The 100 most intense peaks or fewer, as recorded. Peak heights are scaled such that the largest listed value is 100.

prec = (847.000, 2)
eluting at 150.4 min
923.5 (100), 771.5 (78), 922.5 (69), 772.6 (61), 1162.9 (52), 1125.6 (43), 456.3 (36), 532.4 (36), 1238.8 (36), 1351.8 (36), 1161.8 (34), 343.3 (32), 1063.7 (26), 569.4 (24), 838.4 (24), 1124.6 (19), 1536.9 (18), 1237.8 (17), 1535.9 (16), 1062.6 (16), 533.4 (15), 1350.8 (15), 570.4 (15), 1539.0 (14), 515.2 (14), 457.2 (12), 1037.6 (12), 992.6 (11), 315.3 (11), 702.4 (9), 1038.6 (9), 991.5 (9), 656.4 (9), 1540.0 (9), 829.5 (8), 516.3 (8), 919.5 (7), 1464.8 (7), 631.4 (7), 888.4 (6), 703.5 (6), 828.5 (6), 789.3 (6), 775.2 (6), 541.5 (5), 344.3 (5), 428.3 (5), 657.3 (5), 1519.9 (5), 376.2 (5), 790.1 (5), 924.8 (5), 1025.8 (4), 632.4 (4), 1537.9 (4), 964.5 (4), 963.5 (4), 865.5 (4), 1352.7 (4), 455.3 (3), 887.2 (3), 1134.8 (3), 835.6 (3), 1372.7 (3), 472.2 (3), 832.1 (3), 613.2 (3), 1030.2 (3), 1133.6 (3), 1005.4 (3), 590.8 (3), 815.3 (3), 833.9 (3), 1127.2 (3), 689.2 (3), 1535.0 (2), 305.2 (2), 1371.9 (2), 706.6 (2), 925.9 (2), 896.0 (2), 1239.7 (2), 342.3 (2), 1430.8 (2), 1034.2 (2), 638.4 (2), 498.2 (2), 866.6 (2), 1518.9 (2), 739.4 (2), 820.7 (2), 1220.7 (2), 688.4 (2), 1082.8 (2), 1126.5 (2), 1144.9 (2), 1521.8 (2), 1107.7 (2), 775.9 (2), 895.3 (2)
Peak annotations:
m/z 532.4: y4
m/z 631.4: y5 +V
m/z 702.4: y6 +A
m/z 865.5: y7 +Y
m/z 922.5: y8 +G
m/z 1037.6: y9 +D
m/z 1124.6: y10 +S
m/z 1237.8: y11 +L
m/z 1350.8: y12 +L
m/z 343.3: b1 +[TMT6plex]-L
m/z 456.3: b2 +L
m/z 569.4: b3 +L
m/z 656.4: b4 +S
m/z 771.5: b5 +D
m/z 828.5: b6 +G
m/z 991.5: b7 +Y
m/z 1062.6: b8 +A
m/z 1161.8: b9 +V
m/z 1371.9: b11 +PL
m/z 1518.9: b12 +F
m/z 305.2: y2-17
m/z 515.2: y4-17
m/z 1220.7: y11-17
m/z 315.3: a1
m/z 428.3: a2
m/z 541.5: a3
m/z 457.2: b2 13C
m/z 533.4: y4 13C
m/z 866.6: y7 13C
m/z 1038.6: y9 13C
Possible sequences:
- [TMT6plex]-LLLSDGYAVPLFR, probability 99%
Mods: a TMT 6/10/11-plex tag on the N-terminus
Theoretical neutral mass: 1691.9813 Da
Explained intensity: 44%
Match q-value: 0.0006
Protein: Membrane-associated apoptosis protein (PAPYR_1946, A0ABQ8UUG7)
Measured neutral mass: 1691.985 Da
Order taken from the database: P10-L11

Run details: The sample material stems from Paratrimastix pyriformis. The sample: material: cells; tmt channels: differential centrifugation subcellular fractions (LOPIT). Proteins were digested with trypsin. Instrument = Orbitrap Fusion; fragmentation = CID. MS2 resolution: low (0.5 m/z tolerance).